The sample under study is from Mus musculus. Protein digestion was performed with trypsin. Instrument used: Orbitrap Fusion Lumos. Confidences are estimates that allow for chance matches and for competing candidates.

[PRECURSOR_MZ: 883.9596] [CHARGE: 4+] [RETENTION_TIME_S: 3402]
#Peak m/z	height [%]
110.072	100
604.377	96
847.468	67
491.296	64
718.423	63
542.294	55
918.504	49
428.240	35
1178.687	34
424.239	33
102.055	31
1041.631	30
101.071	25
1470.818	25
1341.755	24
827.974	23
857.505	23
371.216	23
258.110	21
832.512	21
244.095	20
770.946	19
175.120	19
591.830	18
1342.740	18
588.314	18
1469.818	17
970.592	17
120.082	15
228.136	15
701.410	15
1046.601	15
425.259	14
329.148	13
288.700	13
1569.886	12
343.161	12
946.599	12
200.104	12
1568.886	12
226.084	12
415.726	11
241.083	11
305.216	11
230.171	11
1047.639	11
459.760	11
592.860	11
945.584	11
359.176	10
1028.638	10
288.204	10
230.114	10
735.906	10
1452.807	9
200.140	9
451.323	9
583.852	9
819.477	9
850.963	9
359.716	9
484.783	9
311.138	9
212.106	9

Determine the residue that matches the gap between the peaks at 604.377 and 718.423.
The separation is 114.046, consistent with asparagine (N) at residue mass 114.043.

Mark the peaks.
175.120  y1 +R
288.204  y2 +L
425.259  y3 +H
701.410  y5 +LY
857.505  y7 +GV
970.592  y8 +L
1041.631  y9 +A
1178.687  y10 +H
1341.755  y11 +Y
1469.818  y12 +Q
1568.886  y13 +V
491.296  b1 +[TMTpro]-W
604.377  b2 +I
718.423  b3 +N
847.468  b4 +E
918.504  b5 +A
1452.807  y12-NH3
819.477  a4
200.104  int AQ
200.140  int IN-CO
212.106  int AAS-H2O
226.084  int NE-H2O
228.136  int IN
230.114  int AAS
244.095  int NE
258.110  int QE
311.138  int EAQ-H2O
329.148  int EAQ
343.161  int DNI
359.176  int NIM
101.071  immonium Q
102.055  immonium E
110.072  immonium H
305.216  whole tag
1470.818  y12 13C
1569.886  y13 13C

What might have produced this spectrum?
[TMTpro]-WINEAQEAASSDNIMVQYHALGVLYHLR
Certainty: 0.99
Other possibilities: none

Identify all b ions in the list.
b1, b2, b3, b4 and b5.

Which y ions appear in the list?
y1, y2, y3, y5, y7, y8, y9, y10, y11, y12 and y13.

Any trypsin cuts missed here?
Zero missed sites.